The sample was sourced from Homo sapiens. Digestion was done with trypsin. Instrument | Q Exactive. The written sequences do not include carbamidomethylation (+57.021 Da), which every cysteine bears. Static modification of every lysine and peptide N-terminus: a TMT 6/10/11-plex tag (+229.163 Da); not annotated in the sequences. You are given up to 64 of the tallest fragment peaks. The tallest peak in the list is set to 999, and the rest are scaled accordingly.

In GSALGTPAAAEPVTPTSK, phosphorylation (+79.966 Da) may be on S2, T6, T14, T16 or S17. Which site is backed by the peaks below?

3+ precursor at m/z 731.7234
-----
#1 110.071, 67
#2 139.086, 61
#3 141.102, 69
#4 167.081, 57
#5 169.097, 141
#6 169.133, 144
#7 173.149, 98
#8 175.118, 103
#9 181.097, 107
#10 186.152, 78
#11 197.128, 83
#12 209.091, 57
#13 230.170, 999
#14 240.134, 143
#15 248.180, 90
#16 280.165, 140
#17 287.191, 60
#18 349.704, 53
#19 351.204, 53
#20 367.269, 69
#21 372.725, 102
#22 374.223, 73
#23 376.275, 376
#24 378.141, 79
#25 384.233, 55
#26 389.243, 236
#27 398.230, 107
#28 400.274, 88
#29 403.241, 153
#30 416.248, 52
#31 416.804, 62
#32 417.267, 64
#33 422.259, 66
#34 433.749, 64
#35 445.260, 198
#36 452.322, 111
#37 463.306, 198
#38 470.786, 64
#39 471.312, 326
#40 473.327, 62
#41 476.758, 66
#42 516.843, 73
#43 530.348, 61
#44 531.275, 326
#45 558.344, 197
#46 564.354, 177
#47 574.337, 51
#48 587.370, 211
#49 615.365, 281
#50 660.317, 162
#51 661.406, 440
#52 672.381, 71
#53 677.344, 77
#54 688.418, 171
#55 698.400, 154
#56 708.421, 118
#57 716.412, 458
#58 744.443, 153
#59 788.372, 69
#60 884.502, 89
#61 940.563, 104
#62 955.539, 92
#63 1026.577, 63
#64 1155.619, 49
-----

y3 at 564.354 and y4 at 661.406: consistent with T14, not with T16. A modification at T14 accounts for y2 at 463.306, y3 at 564.354 and y4 at 661.406, whereas one at S17 does not. Placement on T14 fits b6 at 716.412, b8 at 884.502 and b9 at 955.539; placement on T6 does not. The modification sits at T14, so the peptide is GSALGTPAAAEPVT[+79.9663]PTSK.

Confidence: confident, 99%
Assignments: 376.275 -> y1 | 463.306 -> y2 | 564.354 -> y3 | 661.406 -> y4 | 287.191 -> b1 | 374.223 -> b2 | 445.260 -> b3 | 558.344 -> b4 | 615.365 -> b5 | 716.412 -> b6 | 884.502 -> b8 | 955.539 -> b9 | 1026.577 -> b10 | 1155.619 -> b11 | 744.443 -> y5-H3PO4 | 372.725 -> y5-H3PO4^2 | 422.259 -> y6-H3PO4^2 | 940.563 -> y7-H3PO4 | 470.786 -> y7-H3PO4^2 | 698.400 -> b6-H2O | 417.267 -> a3 | 530.348 -> a4 | 587.370 -> a5 | 688.418 -> a6 | 240.134 -> int PAA | 378.141 -> int PVT[+79.9663] | 230.170 -> whole tag